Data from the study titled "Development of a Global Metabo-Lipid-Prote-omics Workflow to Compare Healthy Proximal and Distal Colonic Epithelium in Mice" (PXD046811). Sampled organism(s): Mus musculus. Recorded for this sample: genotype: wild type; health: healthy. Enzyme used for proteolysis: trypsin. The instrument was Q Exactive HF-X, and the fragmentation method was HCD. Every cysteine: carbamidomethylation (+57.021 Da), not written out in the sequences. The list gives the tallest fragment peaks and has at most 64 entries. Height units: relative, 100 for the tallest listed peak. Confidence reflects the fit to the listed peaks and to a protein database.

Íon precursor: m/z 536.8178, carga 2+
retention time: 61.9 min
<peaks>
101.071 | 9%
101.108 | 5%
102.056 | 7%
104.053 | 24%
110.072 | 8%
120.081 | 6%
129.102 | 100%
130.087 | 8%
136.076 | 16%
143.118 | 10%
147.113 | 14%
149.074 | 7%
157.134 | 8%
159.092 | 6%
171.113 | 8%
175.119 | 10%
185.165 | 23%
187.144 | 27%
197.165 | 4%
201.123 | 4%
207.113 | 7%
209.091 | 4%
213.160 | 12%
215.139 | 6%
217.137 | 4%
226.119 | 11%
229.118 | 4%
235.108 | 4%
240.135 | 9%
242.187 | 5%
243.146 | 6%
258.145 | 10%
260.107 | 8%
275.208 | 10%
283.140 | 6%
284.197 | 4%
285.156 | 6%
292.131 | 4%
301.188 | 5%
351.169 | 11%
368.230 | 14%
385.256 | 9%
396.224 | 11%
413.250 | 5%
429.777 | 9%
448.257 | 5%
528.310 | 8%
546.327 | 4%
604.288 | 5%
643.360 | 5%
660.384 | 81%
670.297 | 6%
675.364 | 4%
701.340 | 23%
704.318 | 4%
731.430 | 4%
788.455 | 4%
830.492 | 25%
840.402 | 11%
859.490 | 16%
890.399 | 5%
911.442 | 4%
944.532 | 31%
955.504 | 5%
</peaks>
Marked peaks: 175.119 y1 +R, 660.384 y5, 830.492 y7 +GI, 944.532 y8 +N, 243.146 b2 +KN, 413.250 b4 +GI, 643.360 y5-NH3, 226.119 b2-NH3, 283.140 b3-NH3, 396.224 b4-NH3, 101.108 a1, 385.256 a4, 528.310 precursor-NH3++, 285.156 NGI internal, 101.071 immonium Q, 120.081 immonium F
Rank 1: KNGIPFQLR (confidence 99%)
PTMs: none; Elemental formula: C49H81N15O12; Bonds covered: 4 of 8; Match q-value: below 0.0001; Residues whose order the peaks leave open: G3-I4, P5-L8
Another precursor seems to contribute: LVALETGIQK, charge 2, m/z 536.32; its peaks: 147.113 y1, 213.160 b2, 284.197 b3, 546.327 y5, 675.364 y6, 788.455 y7, 859.490 y8